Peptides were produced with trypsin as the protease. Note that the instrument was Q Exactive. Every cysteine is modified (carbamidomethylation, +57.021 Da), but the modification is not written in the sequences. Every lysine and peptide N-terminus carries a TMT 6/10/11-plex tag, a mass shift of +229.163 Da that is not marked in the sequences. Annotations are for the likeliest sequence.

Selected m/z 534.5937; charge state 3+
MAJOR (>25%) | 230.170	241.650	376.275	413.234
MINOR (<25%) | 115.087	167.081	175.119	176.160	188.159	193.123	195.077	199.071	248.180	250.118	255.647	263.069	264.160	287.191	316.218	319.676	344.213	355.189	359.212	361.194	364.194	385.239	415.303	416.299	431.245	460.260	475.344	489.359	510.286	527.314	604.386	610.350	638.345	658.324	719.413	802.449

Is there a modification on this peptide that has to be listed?
Yes, record phosphorylation on S3 and oxidation on M6.

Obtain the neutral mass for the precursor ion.
The value is 1600.759 Da, the product of (m/z − 1.00728) and 3.

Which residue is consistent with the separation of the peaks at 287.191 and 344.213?
For a gap of 57.022, the match is glycine (G), with residue mass 57.021.

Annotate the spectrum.
y1 = 376.275 | intact tag = 230.170 | b3-H3PO4 = 413.234 | y2 = 489.359 | b4-H3PO4 = 510.286 | y3 = 604.386 | y4 = 719.413 | b5-H3PO4 = 638.345 | b2 = 344.213 | b1 = 287.191 | a2 = 316.218 | y5-CH4SO = 802.449

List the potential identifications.
GGS(ph)PQM(ox)DDIK (99%)

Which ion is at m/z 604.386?
The signal at m/z 604.386 corresponds to y3, namely the last 3 residues (DIK), charge 1+.

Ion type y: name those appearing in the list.
y1, y2, y3 and y4.

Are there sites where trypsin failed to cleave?
It has none.